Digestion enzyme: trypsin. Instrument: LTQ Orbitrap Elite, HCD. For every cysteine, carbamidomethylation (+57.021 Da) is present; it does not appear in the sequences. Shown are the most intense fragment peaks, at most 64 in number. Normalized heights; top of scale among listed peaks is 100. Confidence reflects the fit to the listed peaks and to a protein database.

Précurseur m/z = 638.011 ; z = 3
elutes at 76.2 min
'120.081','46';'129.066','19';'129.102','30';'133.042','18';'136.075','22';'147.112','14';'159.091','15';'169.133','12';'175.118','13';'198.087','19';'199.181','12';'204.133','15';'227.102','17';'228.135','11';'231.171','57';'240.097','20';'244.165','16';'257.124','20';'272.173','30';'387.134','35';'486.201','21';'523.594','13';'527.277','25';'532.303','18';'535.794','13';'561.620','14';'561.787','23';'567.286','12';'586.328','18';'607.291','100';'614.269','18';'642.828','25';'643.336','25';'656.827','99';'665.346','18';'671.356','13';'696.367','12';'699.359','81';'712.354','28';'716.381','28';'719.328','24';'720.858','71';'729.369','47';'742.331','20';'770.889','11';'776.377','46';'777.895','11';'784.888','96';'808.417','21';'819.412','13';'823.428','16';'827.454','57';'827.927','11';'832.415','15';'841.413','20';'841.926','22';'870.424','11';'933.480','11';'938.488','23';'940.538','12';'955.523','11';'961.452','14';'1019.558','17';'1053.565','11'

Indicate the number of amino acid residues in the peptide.
16 residues.

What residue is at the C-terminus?
Valine (V)

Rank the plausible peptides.
RPACTLKPECVQQLLV (confidence 99%)

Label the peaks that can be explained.
mz,ion
231.171,y2
699.359,b6
827.454,b7
1053.565,b9
527.277,b9(2+)
607.291,b10(2+)
656.827,b11(2+)
720.858,b12(2+)
784.888,b13(2+)
841.413,b14(2+)
712.354,b12-17(2+)
776.377,b13-17(2+)
832.415,b14-18(2+)
227.102,int. PE
228.135,int. VQ
257.124,int. QQ
387.134,int. PEC
486.201,int. PECV
671.356,int. PACTLK
133.042,imm. C(cam)

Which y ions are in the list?
y2.

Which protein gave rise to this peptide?
Cytidine deaminase (CDA, P32320), residues 5 to 20.